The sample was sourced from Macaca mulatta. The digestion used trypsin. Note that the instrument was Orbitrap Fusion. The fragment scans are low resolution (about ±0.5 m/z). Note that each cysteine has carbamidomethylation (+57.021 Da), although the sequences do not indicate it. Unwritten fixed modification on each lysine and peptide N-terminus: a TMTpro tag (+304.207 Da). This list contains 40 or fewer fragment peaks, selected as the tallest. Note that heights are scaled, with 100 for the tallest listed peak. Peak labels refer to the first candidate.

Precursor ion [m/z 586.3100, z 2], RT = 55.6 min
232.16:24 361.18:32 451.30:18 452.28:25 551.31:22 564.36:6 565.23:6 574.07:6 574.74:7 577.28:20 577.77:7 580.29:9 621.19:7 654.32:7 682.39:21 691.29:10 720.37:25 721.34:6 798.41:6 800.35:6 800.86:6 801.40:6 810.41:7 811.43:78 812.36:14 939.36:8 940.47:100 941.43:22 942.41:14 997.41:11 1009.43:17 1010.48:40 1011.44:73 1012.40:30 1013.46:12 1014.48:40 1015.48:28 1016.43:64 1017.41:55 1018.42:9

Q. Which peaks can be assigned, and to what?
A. 232.16 = y2 +GR; 361.18 = y3 +E; 621.19 = y5 +ME; 720.37 = y6 +V; 452.28 = b1 +F; 551.31 = b2 +V; 682.39 = b3 +M; 811.43 = b4 +E; 940.47 = b5 +E; 997.41 = b6 +G; 654.32 = a3; 577.28 = precursor-H2O++; 721.34 = y6 isotope; 812.36 = b4 isotope; 941.43 = b5 isotope

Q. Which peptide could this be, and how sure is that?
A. {"FVMEEGR": 0.99}

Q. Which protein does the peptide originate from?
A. fructose-bisphosphatase (A0A5F8A479), residues 175 to 181 (other genes whose proteins hold it: 3).

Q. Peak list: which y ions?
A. y2, y3, y5 and y6.

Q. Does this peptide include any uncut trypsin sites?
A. No.